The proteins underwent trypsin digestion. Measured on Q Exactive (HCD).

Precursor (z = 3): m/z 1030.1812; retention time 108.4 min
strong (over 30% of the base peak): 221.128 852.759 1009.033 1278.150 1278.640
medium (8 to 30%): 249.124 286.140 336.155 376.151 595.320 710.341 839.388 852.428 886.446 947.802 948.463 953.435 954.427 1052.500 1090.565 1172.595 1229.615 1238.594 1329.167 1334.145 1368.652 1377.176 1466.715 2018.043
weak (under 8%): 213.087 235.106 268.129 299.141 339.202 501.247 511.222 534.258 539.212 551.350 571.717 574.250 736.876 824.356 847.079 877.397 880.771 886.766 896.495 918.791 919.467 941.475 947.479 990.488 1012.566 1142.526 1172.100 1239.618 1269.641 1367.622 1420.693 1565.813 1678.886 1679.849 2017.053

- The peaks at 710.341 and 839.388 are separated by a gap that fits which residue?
  Gap 129.047: glutamate (E), residue mass 129.043.

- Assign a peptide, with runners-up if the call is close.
  TFSPTPDYYPLQLVVESVVNEDERYK (0.99)

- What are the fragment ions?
  y4 595.320, y5 710.341, y6 839.388, y7 953.435, y8 1052.500, y10 1238.594, y11 1367.622, y12 1466.715, y14 1678.886, y17 2017.053, y17 2+ 1009.033, y18 2+ 1090.565, y19 2+ 1172.100, y20 2+ 1229.615, y21 2+ 1278.150, y23 2+ 1377.176, y24 2+ 1420.693, b2 249.124, b3 336.155, b5 534.258, y21-NH3 2+ 1269.641, y23-NH3 2+ 1368.652, a2 221.128, int. PD 213.087, int. FS 235.106, int. SPT-H2O 268.129, int. SPT 286.140, int. PLQ 339.202, int. PDY 376.151, int. PDYY 539.212, int. PTPDY 574.250, y19 2+ iso1 1172.595, y17 iso1 2018.043

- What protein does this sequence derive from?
  5'-3' exoribonuclease 1 (XRN1, P22147), residues 887 to 912.

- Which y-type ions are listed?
  y4, y5, y6, y7, y8, y10, y11, y12, y14, y17, y18, y19, y20, y21, y23 and y24.